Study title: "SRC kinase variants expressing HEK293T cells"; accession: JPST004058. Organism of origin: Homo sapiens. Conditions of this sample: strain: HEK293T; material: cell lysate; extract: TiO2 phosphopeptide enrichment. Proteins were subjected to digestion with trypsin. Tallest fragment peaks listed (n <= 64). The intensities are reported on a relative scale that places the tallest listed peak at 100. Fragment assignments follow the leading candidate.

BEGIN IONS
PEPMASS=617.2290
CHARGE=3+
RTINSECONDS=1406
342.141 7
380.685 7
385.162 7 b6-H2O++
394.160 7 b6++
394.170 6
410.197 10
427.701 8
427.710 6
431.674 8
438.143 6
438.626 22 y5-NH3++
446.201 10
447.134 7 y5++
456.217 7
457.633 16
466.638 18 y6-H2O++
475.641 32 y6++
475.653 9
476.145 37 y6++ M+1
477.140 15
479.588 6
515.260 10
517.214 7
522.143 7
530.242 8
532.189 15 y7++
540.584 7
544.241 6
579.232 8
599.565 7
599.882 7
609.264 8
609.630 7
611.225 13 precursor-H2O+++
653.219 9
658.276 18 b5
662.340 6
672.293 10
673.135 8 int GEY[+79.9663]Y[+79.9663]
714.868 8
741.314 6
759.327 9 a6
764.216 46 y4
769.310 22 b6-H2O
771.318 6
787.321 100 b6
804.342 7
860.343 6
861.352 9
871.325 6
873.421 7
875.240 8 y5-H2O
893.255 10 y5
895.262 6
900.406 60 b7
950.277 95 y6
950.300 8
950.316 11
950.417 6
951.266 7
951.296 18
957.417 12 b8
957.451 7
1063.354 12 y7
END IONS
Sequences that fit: {"DQREEELGEY[+79.9663]Y[+79.9663]MK": "high, 90%"}
Modified residues: phosphorylation on Y10 and phosphorylation on Y11 | Calculated mass: 1848.6679 Da | Share of listed intensity explained: 62% | Bond coverage: 5 of 12 | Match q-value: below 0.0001 | From protein: Transcription elongation factor SPT5 (SUPT5H, O00267) | Precursor neutral mass: 1848.665 Da | Residues the ladder does not order: D1-E5, Y10-K13